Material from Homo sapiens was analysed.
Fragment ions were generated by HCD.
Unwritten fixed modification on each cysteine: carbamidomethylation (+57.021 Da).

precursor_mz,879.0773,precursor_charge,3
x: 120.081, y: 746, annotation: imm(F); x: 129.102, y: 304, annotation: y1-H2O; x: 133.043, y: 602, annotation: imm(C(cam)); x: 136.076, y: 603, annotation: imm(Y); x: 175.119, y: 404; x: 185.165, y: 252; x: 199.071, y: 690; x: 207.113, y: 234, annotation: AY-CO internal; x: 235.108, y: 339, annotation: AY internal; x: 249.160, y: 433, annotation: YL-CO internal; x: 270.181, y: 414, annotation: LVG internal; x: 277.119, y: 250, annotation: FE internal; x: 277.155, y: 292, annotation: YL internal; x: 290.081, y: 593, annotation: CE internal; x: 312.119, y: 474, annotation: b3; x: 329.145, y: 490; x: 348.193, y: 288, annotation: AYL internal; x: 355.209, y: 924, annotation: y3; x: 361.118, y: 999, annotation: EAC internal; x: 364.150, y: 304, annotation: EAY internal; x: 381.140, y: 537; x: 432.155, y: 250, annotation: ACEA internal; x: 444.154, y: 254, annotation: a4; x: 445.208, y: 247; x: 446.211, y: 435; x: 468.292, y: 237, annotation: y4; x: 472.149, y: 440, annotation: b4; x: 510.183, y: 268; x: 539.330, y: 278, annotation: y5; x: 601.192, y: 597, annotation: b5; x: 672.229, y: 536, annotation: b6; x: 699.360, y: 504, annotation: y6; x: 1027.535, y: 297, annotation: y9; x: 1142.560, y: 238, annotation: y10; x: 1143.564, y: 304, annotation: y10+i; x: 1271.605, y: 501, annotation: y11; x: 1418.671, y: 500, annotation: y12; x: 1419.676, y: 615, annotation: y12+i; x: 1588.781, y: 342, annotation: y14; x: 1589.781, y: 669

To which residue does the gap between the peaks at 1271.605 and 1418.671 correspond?
The observed gap, 147.066, agrees with the residue mass of phenylalanine (F), 147.068.

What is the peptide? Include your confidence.
[-17.0265]-QEACEAYLVGLFEDTNLCAIHAK, probability 99%

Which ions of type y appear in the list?
y3, y4, y5, y6, y9, y10, y11, y12 and y14.

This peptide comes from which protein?
Histone H3.1 (H3C1, P68431), residues 94 to 116.

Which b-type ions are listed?
b3, b4, b5 and b6.